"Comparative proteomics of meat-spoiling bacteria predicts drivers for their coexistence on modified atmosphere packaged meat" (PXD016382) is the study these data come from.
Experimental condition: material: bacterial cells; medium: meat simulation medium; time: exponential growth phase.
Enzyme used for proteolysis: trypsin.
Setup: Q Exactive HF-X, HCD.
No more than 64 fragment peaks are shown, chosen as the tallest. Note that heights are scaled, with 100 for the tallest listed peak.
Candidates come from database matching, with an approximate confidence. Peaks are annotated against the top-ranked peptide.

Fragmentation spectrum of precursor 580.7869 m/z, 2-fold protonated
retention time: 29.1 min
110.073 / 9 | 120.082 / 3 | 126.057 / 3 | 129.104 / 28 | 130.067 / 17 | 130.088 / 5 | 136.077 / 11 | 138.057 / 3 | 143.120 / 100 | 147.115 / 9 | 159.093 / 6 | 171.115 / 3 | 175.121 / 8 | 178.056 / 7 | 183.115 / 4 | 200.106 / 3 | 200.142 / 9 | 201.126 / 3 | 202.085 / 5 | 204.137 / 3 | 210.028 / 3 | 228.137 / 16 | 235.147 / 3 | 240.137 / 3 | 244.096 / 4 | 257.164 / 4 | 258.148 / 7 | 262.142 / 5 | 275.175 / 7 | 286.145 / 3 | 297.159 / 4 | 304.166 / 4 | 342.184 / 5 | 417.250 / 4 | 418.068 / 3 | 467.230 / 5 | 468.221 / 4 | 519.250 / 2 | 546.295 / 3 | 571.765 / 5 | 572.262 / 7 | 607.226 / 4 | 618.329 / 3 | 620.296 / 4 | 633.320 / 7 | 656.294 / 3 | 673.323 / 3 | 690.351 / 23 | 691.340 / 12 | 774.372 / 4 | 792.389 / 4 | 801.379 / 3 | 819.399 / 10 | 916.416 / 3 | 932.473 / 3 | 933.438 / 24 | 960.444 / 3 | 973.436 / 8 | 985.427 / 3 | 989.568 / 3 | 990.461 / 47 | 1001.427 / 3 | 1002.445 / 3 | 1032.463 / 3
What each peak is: 175.12 [y1 +R] | 304.17 [y2 +E] | 417.25 [y3 +I] | 546.30 [y4 +E] | 690.35 [y6 +GS] | 819.40 [y7 +E] | 933.44 [y8 +N] | 990.46 [y9 +G] | 171.12 [b1 +[Carbamidomethyl]-I] | 228.14 [b2 +G] | 342.18 [b3 +N] | 673.32 [y6-17] | 801.38 [y7-18] | 916.42 [y8-17] | 973.44 [y9-17] | 143.12 [a1] | 200.14 [a2] | 244.10 [int NE]
Sequence: [Carbamidomethyl]-IGNEGSEIER
Confidence: moderate
Alternative assignments: none